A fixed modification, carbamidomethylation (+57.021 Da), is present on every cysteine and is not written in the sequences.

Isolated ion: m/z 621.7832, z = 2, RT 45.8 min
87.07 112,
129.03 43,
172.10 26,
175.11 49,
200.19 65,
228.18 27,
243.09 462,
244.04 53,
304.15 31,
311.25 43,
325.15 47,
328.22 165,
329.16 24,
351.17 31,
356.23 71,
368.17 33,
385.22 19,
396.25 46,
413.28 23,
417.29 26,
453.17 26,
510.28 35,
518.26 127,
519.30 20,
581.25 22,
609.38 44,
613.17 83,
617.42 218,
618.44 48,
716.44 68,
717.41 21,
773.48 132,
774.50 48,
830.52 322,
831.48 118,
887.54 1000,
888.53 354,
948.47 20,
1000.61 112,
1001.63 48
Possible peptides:
1. KNGLPCYNNY (prob. 0.90)
Mods: only the fixed ones; Precursor error: +1.6 ppm; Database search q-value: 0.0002; Protein match: Isoform Vint of Versican core protein (VCAN, P13611-5); Protein positions: 3361-3370; Measured neutral mass: 1241.552 Da; Order not shown by the fragments: K1-N2, G3-L4, C6-Y10
Ions assigned: 243.09 (b(2)); 385.22 (a(4)); 396.25 (b(4)-NH3); 413.28 (b(4)); 510.28 (b(5)); 613.17 (parent-H2O++); 716.44 (y(5)-NH3); 717.41 (y(5)-NH3 isotope); 830.52 (y(6)); 831.48 (y(6) isotope); 1000.61 (y(8)); 1001.63 (y(8) isotope)

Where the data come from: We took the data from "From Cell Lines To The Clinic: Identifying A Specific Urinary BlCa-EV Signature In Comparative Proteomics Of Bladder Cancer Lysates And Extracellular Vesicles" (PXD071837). The material is from Homo sapiens. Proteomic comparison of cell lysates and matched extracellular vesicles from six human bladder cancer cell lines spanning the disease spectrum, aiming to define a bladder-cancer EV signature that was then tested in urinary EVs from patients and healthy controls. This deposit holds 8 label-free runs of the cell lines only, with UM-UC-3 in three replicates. Proteolytic enzyme: trypsin. Instrument: Orbitrap Eclipse, HCD. MS2 resolution: low (0.5 m/z tolerance).